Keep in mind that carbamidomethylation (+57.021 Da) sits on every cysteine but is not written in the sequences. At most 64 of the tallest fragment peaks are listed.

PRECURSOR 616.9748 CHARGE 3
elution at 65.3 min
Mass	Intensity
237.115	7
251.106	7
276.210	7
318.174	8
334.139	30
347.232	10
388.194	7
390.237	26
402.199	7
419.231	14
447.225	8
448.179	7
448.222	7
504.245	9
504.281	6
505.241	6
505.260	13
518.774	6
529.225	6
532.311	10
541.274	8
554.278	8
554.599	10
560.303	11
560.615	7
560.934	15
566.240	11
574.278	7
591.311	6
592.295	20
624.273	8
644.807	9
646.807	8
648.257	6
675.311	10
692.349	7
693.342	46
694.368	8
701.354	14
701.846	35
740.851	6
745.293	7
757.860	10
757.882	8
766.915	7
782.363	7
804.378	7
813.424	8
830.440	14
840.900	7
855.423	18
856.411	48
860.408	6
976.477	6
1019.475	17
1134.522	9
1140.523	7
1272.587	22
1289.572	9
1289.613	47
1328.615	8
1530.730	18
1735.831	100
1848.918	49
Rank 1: IGFELGVNYYTSN[+0.9840]DKK
ID confidence: 95%
Intensity explained: 60% | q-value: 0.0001 | Organism: Flavobacterium johnsoniae
Ion assignments: 1735.831 is y15, 1848.918 is p, 856.411 is y7, 1289.613 is y11, 693.342 is y6, 701.846 is y12 2+, 334.139 is internal GFE, 390.237 is y3, 1272.587 is y11-NH3, 592.295 is y5, 1019.475 is y8, 419.231 is a4, 830.440 is b8, 505.260 is y4, 560.303 is b5, 532.311 is a5, 757.860 is y13-NH3 2+, 813.424 is b8-NH3, 447.225 is b4, 574.278 is y5-H2O, 976.477 is b9-NH3

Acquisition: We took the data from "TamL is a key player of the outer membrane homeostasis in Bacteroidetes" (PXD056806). Taxon: Flavobacterium johnsoniae. Conditions of this sample: medium: CYE medium. Proteins were cut into peptides with trypsin. Note that the instrument was timsTOF Pro.